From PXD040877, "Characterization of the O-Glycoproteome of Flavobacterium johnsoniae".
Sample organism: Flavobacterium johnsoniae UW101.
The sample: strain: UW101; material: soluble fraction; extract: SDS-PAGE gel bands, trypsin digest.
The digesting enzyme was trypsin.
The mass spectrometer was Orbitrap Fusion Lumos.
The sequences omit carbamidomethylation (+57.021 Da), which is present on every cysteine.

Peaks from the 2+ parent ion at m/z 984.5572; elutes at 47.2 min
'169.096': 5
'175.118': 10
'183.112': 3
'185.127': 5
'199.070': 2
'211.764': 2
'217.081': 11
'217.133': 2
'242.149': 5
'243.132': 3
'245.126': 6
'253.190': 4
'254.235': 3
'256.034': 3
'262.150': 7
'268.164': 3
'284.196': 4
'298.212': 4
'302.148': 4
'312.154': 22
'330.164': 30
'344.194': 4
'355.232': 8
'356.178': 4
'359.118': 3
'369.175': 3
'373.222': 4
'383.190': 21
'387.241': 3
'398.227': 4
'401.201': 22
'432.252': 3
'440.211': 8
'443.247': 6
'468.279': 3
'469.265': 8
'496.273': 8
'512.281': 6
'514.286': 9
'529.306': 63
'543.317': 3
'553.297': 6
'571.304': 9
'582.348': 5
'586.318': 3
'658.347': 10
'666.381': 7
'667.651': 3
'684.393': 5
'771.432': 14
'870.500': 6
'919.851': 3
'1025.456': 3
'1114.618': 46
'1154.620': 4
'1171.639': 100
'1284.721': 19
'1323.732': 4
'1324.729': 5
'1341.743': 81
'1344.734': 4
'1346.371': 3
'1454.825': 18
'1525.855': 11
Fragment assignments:
- y1 +R, 175.12
- y2 +S, 262.15
- y4 +AV, 432.25
- y5 +P, 529.31
- y6 +E, 658.35
- y7 +I, 771.43
- y8 +V, 870.50
- y10 +PF, 1114.62
- y11 +G, 1171.64
- y11^2, 586.32
- y12 +I, 1284.72
- y13 +G, 1341.74
- y14 +I, 1454.83
- y15 +A, 1525.86
- b3 +LSE, 330.16
- b4 +L, 443.25
- b5 +A, 514.29
- b7 +IG, 684.39
- y2-17, 245.13
- y3-17, 344.19
- y5-17, 512.28
- y11-17, 1154.62
- y13-18, 1323.73
- b2-18, 183.11
- b3-18, 312.15
- b5-18, 496.27
- b7-18, 666.38
- PA internal, 169.10
- LA internal, 185.13
- SE-18 internal, 199.07
- SE internal, 217.08
- AIG internal, 242.15
- EL internal, 243.13
- IGP internal, 268.16
- IGI internal, 284.20
- LAI internal, 298.21
- GPF internal, 302.15
- LAIG internal, 355.23
- SELA internal, 401.20
- y13-18 M+1, 1324.73
Candidates, best first:
- LSELAIGIGPFVIEPAVSR (99%)
Modifications: none
Chemical formula: C91H150N22O26
Theoretical neutral mass: 1967.1092 Da
Mass error: -4.7 ppm
Backbone bonds with an ion: 14 of 18
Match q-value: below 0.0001
Protein: Enoyl-CoA hydratase/isomerase (Fjoh_0598, A5FME3)
Taxon: Flavobacterium johnsoniae
Residues the ladder does not order: L1-E3, P10-F11, A16-V17